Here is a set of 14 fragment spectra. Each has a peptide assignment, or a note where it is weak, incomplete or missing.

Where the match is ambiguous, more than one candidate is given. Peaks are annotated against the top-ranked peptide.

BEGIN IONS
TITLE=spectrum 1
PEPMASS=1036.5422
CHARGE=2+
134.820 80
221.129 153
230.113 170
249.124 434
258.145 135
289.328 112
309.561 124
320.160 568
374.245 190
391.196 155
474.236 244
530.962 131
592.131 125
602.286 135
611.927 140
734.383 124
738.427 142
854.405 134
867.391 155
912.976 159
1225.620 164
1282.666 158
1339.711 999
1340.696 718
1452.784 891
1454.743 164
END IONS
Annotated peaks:
374.25,y3
738.43,y6
1282.67,y12
1339.71,y13
1452.78,y14
249.12,b2
320.16,b3
391.20,b4
258.15,y2-NH3
474.24,b5-H2O
602.29,b6-H2O
221.13,a2
230.11,internal TQ
Candidate peptides:
1) TFAATQLGGTESVAHQVVQK: 90%
Calculated monoisotopic mass: 2071.0698 Da
Mass error: +0.0 ppm
Cleavages seen: 8 of 19
Residues whose order the peaks leave open: T1-F2, T5-Q6, G9-A14, H15-V17, V18-K20

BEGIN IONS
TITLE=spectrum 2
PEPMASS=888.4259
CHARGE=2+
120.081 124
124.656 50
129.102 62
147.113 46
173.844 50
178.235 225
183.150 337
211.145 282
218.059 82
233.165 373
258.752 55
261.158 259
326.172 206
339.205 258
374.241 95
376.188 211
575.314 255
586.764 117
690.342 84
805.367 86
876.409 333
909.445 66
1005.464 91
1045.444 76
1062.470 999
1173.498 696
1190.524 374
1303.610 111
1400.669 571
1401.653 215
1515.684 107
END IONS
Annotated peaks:
147.11,y1
374.24,y3
575.31,y5
690.34,y6
805.37,y7
876.41,y8
1005.46,y9
1062.47,y10
1190.52,y11
1303.61,y12
1400.67,y13
261.16,b2
376.19,b3
1515.68,b14
129.10,y1-H2O
1045.44,y10-NH3
1173.50,y11-NH3
586.76,y11-H2O++
233.17,a2
183.15,internal PL-CO
211.15,internal PL
326.17,internal DPL
339.21,internal PLQ
120.08,F immonium
Candidate peptides:
1) LFDPLQGEADDSNLNK: 99%
Calculated monoisotopic mass: 1774.8374 Da
Mass error: -0.1 ppm
Cleavages seen: 13 of 15
Residues whose order the peaks leave open: L1-F2, S12-N13

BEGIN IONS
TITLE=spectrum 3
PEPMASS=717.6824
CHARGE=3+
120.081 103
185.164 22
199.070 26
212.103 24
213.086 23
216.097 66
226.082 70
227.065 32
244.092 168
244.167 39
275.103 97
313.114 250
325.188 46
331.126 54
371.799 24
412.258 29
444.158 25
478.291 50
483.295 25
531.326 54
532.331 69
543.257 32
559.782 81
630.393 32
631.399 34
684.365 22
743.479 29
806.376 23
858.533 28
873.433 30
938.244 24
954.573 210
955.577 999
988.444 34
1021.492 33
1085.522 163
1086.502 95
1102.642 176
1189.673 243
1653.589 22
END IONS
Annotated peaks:
244.17,y2
412.26,y4
483.30,y5
873.43,y9
988.44,y10
1085.52,y11
543.26,y11++
806.38,b7
185.16,a2
120.08,F immonium
Candidate peptides:
1) LVEAMFDFLPDSSSEAPAPK: 90%
Calculated monoisotopic mass: 2150.0242 Da
Mass error: +0.6 ppm
Cleavages seen: 7 of 19
Residues whose order the peaks leave open: L1-D7, F8-L9, S12-E15, P17-A18, P19-K20

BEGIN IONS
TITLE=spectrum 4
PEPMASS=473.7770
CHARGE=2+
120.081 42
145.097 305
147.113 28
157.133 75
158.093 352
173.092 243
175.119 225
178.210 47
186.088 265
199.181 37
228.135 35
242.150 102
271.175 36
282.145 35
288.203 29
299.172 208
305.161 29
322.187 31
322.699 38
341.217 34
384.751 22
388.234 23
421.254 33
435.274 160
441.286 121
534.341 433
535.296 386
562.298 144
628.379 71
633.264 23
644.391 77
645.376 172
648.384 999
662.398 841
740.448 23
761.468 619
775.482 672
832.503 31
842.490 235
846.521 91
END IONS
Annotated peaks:
175.12,y1
322.19,y2
421.25,y3
535.30,y4
648.38,y5
761.47,y6
832.50,y7
186.09,b2
299.17,b3
305.16,y2-NH3
282.15,b3-NH3
158.09,a2
271.18,a3
228.14,internal IN
341.22,internal IIN
120.08,F immonium
Candidate peptides:
1) NAIINVFR: 99%
Calculated monoisotopic mass: 945.5396 Da
Mass error: -0.2 ppm
Cleavages seen: 7 of 7
Residues whose order the peaks leave open: none

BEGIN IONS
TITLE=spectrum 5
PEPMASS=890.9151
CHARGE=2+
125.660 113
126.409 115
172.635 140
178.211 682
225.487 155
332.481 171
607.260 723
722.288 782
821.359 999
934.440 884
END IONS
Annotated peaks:
607.26,y5
722.29,y6
821.36,y7
934.44,y8
Candidate peptides:
1) LTENEM[Oxidation]LLVDSGC[Carbamidomethyl]QR: 90%
Calculated monoisotopic mass: 1779.8131 Da
Mass error: +1.4 ppm
Cleavages seen: 4 of 14
Residues whose order the peaks leave open: L1-L7, S11-R15

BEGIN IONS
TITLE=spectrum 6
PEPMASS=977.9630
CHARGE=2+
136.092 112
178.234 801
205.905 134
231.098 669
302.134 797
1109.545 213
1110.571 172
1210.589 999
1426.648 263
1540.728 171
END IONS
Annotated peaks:
1109.55,y12
1210.59,y13
231.10,b2
302.13,b3
Candidate peptides:
1) TEAINSETGGSSQASTISSK: 90%
Calculated monoisotopic mass: 1953.9127 Da
Mass error: -0.6 ppm
Cleavages seen: 4 of 19
Residues whose order the peaks leave open: T1-E2, I4-E7, G9-K20

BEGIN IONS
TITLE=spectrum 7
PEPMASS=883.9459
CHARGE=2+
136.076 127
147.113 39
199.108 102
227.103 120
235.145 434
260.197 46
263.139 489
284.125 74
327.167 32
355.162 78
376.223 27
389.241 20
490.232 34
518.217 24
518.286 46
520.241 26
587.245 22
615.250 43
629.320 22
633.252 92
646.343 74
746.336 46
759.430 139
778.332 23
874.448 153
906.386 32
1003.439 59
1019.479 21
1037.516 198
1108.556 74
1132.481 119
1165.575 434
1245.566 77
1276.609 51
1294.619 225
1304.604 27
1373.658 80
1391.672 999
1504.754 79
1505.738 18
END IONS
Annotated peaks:
147.11,y1
260.20,y2
389.24,y3
518.29,y4
646.34,y5
759.43,y6
874.45,y7
1037.52,y8
1108.56,y9
1165.58,y10
1294.62,y11
1391.67,y12
1504.75,y13
263.14,b2
376.22,b3
629.32,y5-NH3
1276.61,y11-H2O
1373.66,y12-H2O
235.15,a2
199.11,internal PE-CO
227.10,internal PE
284.13,internal PEG
355.16,internal PEGA
520.24,internal YDLQ
633.25,internal PEGAYD
136.08,Y immonium
Candidate peptides:
1) VYLPEGAYDLQEEIK: 99%
Calculated monoisotopic mass: 1765.8774 Da
Mass error: -0.1 ppm
Cleavages seen: 13 of 14
Residues whose order the peaks leave open: V1-Y2

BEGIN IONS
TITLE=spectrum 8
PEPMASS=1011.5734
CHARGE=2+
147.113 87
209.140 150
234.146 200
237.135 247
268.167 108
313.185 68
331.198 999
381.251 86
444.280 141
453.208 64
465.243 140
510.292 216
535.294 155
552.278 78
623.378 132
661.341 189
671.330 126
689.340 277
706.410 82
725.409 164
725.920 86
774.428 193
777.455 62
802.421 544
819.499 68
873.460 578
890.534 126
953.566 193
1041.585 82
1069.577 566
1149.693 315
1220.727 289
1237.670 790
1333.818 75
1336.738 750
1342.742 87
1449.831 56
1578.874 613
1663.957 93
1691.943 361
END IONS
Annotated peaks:
147.11,y1
234.15,y2
331.20,y3
444.28,y4
953.57,y9
1149.69,y11
1220.73,y12
1333.82,y13
237.14,b2
465.24,b4
552.28,b5
689.34,b6
802.42,b7
873.46,b8
1069.58,b10
535.29,b10++
1237.67,b12
1336.74,b13
1449.83,b14
725.41,b14++
1578.87,b15
1691.94,b16
313.19,y3-H2O
671.33,b6-H2O
209.14,a2
661.34,a6
774.43,a7
1041.59,a10
1663.96,a16
268.17,internal APV
381.25,internal IAPV
453.21,internal IDSH
510.29,internal PAVLE
623.38,internal PAVLEI
Candidate peptides:
1) HVIDSHIAPVPAVLEIPSK: 99%
Calculated monoisotopic mass: 2021.1310 Da
Mass error: +0.6 ppm
Cleavages seen: 14 of 18
Residues whose order the peaks leave open: H1-V2, I3-D4, P9-V10, P11-A12

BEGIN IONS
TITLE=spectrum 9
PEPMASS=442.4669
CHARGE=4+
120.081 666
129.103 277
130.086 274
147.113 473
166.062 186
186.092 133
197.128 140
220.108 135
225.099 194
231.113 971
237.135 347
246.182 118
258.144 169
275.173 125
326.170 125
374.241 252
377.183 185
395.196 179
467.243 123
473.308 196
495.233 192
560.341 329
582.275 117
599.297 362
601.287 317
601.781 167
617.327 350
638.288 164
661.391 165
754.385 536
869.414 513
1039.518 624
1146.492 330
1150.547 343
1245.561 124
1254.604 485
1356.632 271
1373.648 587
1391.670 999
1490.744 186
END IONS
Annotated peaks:
147.11,y1
246.18,y2
617.33,y5
754.39,y6
869.41,y7
1039.52,y9
1254.60,y11
1391.67,y12
1490.74,y13
129.10,y1-H2O
130.09,y1-NH3
1373.65,y12-H2O
495.23,b4-H2O
225.10,internal HS
237.14,internal VH
120.08,F immonium
Candidate peptides:
1) EFVHSQGLDHEQNVK: 99%
Calculated monoisotopic mass: 1765.8384 Da
Mass error: +0.1 ppm
Cleavages seen: 9 of 14
Residues whose order the peaks leave open: E1-F2, S5-Q6, G7-L8, E11-N13

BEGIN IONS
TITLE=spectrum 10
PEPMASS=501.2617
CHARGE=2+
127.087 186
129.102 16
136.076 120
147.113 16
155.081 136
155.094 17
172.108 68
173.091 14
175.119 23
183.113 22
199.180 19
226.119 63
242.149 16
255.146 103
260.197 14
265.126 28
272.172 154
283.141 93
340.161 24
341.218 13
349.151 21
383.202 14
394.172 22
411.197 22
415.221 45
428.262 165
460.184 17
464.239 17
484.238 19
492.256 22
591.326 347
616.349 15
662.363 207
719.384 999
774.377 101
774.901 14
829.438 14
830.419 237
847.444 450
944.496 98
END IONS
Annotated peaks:
175.12,y1
272.17,y2
428.26,y4
591.33,y5
662.36,y6
719.38,y7
847.44,y8
944.50,y9
155.08,b2
283.14,b3
340.16,b4
411.20,b5
830.42,y8-NH3
464.24,y9-NH3++
394.17,b5-NH3
127.09,a2
255.15,a3
383.20,a5
492.26,precursor-H2O++
226.12,internal PQ
349.15,internal GAYG
136.08,Y immonium
Candidate peptides:
1) GPQGAYGVPR: 99%
Calculated monoisotopic mass: 1000.5090 Da
Mass error: -0.2 ppm
Cleavages seen: 8 of 9
Residues whose order the peaks leave open: G7-V8

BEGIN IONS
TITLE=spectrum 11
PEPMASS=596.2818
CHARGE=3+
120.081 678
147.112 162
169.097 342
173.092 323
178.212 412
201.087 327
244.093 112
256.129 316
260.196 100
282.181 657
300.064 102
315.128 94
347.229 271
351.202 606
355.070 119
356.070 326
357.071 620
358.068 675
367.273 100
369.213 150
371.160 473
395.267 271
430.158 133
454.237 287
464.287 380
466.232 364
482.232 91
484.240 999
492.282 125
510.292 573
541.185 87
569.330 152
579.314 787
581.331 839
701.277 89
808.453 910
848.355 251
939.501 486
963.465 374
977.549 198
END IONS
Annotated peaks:
147.11,y1
260.20,y2
347.23,y3
510.29,y4
581.33,y5
808.45,y7
939.50,y8
579.31,y10++
201.09,b2
701.28,b7
848.36,b8
492.28,y4-H2O
173.09,a2
244.09,internal DQ
315.13,internal ADQ
430.16,internal ADQD
120.08,F immonium
Candidate peptides:
1) AEADQDAFMNLAYSIK: 99%
Calculated monoisotopic mass: 1785.8244 Da
Mass error: -0.4 ppm
Cleavages seen: 10 of 15
Residues whose order the peaks leave open: A1-E2, A3-D6, N10-L11

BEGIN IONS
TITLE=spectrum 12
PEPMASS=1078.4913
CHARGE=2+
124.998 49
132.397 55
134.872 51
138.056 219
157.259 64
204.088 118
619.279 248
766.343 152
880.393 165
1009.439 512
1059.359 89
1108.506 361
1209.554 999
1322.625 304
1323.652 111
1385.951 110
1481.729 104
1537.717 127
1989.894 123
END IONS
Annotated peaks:
619.28,y6
766.34,y7
880.39,y8
1009.44,y9
1108.51,y10
1209.55,y11
1322.63,y12
1537.72,b14
Candidate peptides:
1) SSITDDSQLTVENFGGSQDR: 90%
Calculated monoisotopic mass: 2154.9665 Da
Mass error: +0.7 ppm
Cleavages seen: 7 of 19
Residues whose order the peaks leave open: S1-Q8, G15-R20

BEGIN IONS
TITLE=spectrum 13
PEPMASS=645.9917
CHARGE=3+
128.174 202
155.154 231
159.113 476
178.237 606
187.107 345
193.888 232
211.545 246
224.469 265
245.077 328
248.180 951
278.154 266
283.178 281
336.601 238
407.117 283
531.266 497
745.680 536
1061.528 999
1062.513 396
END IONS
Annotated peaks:
278.15,y2
1061.53,y9
531.27,y9++
187.11,b2
159.11,a2
Candidate peptides:
1) SVIAFDELPTEVIEDMK: 60%
2) something unlisted: 40%

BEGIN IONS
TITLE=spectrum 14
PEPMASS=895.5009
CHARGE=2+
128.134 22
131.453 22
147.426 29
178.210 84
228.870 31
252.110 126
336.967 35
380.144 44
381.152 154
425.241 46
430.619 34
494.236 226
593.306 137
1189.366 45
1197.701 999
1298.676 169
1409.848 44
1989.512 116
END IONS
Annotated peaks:
1197.70,y12
1409.85,y14
252.11,b2
381.15,b3
494.24,b4
593.31,b5
Candidate peptides:
1) NHELVPGSLVASIANLR: 90%
Calculated monoisotopic mass: 1788.9846 Da
Mass error: +1.5 ppm
Cleavages seen: 4 of 16
Residues whose order the peaks leave open: N1-H2, P6-R17

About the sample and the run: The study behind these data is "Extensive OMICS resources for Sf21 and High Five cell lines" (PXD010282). Species listed for the study: Spodoptera frugiperda and Trichoplusia ni. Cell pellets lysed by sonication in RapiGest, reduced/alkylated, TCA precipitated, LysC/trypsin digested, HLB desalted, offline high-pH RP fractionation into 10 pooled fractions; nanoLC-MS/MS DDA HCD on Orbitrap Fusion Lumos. Peptides were generated by digestion with trypsin. Fragment peaks have been charge-reduced to 1+ wherever their charge could be determined.